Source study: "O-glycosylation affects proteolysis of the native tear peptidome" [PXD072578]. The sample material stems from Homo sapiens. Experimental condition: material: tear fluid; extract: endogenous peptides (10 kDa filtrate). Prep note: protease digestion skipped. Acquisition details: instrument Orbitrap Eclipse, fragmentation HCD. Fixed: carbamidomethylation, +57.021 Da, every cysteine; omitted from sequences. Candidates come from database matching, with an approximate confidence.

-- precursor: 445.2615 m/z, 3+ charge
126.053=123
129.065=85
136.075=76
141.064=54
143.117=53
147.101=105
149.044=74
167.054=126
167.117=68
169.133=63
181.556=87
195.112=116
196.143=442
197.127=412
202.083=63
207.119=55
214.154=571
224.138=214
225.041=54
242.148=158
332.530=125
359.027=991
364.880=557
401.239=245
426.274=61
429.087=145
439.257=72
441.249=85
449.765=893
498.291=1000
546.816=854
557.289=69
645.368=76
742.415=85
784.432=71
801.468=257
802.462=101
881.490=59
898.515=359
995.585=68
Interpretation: QLPPPPLYRPR 90%
Mods: none; Chemical formula: C63H100N18O14; Calculated monoisotopic mass: 1332.7666 Da; Bonds covered: 4 of 10; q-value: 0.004; Protein match: Opiorphin prepropeptide (OPRPN, Q99935); Residues: 33-43; Taxon: Homo sapiens
Labelled peaks: 801.47 = y(6); 401.24 = y(6)^2; 898.52 = y(7); 449.77 = y(7)^2; 995.59 = y(8); 498.29 = y(8)^2; 332.53 = y(8)^3; 546.82 = y(9)^2; 364.88 = y(9)^3; 242.15 = b(2); 881.49 = y(7)-17; 441.25 = y(7)-17^2; 224.14 = b(2)-18; 214.15 = a(2); 439.26 = parent-18^3; 167.12 = internal PP-28; 195.11 = internal PP; 136.08 = imm(Y)